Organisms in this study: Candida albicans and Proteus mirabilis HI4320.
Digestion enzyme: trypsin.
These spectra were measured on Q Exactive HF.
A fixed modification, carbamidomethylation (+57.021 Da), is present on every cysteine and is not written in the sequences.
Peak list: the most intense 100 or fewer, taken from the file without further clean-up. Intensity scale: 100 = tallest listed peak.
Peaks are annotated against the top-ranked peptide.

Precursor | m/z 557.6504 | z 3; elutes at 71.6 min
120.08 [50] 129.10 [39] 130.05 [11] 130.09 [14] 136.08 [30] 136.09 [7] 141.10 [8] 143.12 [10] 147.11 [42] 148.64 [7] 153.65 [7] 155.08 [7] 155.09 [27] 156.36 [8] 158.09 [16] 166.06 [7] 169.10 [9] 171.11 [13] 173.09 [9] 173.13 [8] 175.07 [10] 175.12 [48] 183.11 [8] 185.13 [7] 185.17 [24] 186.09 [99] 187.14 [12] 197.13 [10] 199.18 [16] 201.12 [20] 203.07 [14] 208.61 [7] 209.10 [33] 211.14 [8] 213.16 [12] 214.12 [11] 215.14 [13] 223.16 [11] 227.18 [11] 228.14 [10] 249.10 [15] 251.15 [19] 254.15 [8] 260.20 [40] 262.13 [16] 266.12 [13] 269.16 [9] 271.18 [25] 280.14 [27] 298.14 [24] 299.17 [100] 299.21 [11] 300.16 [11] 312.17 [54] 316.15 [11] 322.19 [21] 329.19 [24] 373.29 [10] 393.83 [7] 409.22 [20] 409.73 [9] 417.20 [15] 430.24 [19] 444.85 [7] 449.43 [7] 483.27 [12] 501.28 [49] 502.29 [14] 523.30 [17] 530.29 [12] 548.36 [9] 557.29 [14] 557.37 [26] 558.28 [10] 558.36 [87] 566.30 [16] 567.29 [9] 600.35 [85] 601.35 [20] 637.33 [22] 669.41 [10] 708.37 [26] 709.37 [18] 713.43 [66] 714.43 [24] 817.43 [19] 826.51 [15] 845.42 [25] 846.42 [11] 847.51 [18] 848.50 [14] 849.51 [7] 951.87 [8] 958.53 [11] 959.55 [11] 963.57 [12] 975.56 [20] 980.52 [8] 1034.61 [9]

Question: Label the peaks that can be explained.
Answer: y_1 = 175.12 | y_3 = 329.19 | y_4 = 430.24 | y_5 = 501.28 | y_6 = 600.35 | y_7 = 713.43 | y_8 = 826.51 | y_9 = 963.57 | y_10 = 1034.61 | b_2 = 203.07 | b_3 = 316.15 | b_5 = 566.30 | b_6 = 637.33 | b_7 = 708.37 | b_8 = 845.42 | y_1-NH3 = 158.09 | y_3-NH3 = 312.17 | y_5-H2O = 483.27 | y_13-H2O(2+) = 669.41 | b_3-H2O = 298.14 | a_2 = 175.07 | a_8 = 817.43 | int(HAA) = 280.14 | int(IHA) = 322.19 | int(HAAH) = 417.20 | y_5 isotope = 502.29 | y_6 isotope = 601.35 | b_7 isotope = 709.37 | y_7 isotope = 714.43 | b_8 isotope = 846.42

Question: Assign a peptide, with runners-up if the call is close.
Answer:
1. DSLIHAAHIIVATPGR - almost certain

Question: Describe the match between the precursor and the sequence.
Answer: The error is +1.8 ppm relative to the theoretical m/z of 557.6494.